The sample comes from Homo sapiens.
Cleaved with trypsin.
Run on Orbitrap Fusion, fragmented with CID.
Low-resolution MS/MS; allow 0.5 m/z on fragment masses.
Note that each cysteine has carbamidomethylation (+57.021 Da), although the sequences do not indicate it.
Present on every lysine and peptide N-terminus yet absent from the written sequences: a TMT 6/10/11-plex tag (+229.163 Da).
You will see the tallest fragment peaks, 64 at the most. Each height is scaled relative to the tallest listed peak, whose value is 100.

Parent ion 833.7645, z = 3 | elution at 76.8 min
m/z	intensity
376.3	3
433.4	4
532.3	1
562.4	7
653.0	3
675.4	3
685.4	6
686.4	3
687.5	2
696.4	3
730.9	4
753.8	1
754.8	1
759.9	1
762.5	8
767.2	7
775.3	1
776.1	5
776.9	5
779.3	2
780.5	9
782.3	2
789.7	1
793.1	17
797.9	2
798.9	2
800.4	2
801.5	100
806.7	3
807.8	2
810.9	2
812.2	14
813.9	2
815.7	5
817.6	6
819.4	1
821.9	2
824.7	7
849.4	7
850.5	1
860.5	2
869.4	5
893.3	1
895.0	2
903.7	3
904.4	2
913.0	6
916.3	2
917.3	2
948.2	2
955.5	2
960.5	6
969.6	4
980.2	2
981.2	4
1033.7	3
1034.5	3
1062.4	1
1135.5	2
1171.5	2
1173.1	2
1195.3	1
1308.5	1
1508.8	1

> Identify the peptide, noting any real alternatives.
LRVEGMTCQSCVSSIEGK - 99%

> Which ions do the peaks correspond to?
| m/z | ion |
|---|---|
| 793.1 | y12^2+ |
| 762.5 | y5 |
| 562.4 | y3 |
| 913.0 | b14^2+ |
| 960.5 | b15-18^2+ |
| 869.4 | b13^2+ |
| 969.6 | b15^2+ |
| 433.4 | y2 |
| 653.0 | b9^2+ |
| 675.4 | y4 |
| 696.4 | b10^2+ |
| 376.3 | y1 |

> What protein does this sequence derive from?
Copper-transporting ATPase 2 (ATP7B, P35670), residues 147 to 164.

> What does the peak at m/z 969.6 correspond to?
Ion: b15^2+. m/z: 969.6. Corresponds to the first 15 residues (LRVEGMTCQSCVSSI), charge 2+.

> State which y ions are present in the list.
y1, y2, y3, y4, y5 and y12.